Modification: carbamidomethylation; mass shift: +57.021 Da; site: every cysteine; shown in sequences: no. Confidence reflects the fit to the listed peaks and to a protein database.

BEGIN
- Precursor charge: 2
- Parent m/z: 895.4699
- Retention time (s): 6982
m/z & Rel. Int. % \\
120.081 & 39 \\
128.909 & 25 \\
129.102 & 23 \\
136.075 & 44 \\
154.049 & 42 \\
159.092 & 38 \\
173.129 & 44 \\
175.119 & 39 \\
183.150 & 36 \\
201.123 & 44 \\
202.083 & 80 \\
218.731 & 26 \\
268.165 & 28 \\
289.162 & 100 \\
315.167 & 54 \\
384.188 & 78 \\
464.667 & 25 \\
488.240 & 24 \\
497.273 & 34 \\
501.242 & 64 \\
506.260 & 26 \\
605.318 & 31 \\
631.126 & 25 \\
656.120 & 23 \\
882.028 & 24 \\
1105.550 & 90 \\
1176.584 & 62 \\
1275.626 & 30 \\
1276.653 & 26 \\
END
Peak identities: 175.119: y1+ +R, 289.162: y2+ +N, 501.242: y4+ +PD, 1105.550: y9+, 1176.584: y10+ +A, 202.083: b2+ +SN, 315.167: b3+ +L, 384.188: b4-H2O+, 497.273: b5-H2O+, 173.129: internal-LS-CO, 201.123: internal-LS, 268.165: internal-VAP, 605.318: internal-PLAWH, 159.092: immonium W
Best hit: SNLSLVAPLAWHPDNR (probable)
PTMs: none | Calculated monoisotopic mass: 1788.9271 Da | Matched intensity: 64% | Bonds covered: 7 of 15 | Protein's organism: Proteus mirabilis | Observed mass: 1788.925 Da

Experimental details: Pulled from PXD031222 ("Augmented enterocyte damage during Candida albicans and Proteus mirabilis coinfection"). The study's record names Candida albicans and Proteus mirabilis HI4320. Recorded for this sample: strain: HI4320; medium: KBM cell culture medium; treatment: none (unconditioned medium); time: 5 h. Digestion of the proteins employed trypsin. Which instrument? Q Exactive HF.